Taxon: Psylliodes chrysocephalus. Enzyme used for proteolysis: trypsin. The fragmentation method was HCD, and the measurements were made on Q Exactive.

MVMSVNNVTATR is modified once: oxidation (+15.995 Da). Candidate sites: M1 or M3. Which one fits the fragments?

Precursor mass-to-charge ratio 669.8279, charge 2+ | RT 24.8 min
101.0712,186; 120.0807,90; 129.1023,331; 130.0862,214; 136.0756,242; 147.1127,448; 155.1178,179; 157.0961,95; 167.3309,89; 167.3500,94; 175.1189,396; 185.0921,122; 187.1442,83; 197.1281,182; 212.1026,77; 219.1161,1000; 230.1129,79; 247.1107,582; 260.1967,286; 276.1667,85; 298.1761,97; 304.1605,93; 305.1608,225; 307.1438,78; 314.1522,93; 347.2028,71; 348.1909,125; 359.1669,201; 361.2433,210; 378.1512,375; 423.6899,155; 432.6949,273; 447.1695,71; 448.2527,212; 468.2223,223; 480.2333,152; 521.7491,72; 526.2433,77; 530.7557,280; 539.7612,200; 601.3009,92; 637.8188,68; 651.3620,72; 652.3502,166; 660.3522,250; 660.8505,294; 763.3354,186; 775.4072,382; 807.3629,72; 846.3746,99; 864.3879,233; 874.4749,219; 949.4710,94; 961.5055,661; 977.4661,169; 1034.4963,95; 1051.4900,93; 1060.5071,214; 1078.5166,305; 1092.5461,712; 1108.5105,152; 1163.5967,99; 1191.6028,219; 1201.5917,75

M1, not M3, is consistent with b2 at 247.1107 and y10 at 1092.5461. Site = M1; peptide = M(+15.99)VMSVNNVTATR.

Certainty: firm
Peak identities: y1 175.1189 | y2 276.1667 | y3 347.2028 | y4 448.2527 | y7 775.4072 | y8 874.4749 | y9 961.5055 | y10 1092.5461 | b2 247.1107 | b3 378.1512 | b3-CH4SO 314.1522 | b4-H2O 447.1695 | a2 219.1161
Apparently also in the isolation window: RSDSGPYTLTIK, charge 2, m/z 669.35; its peaks: y1 147.1127 | y2 260.1967 | b3 359.1669 | y3 361.2433 | b7 763.3354 | b8 864.3879 | b9 977.4661 | b10 1078.5166 | b11 1191.6028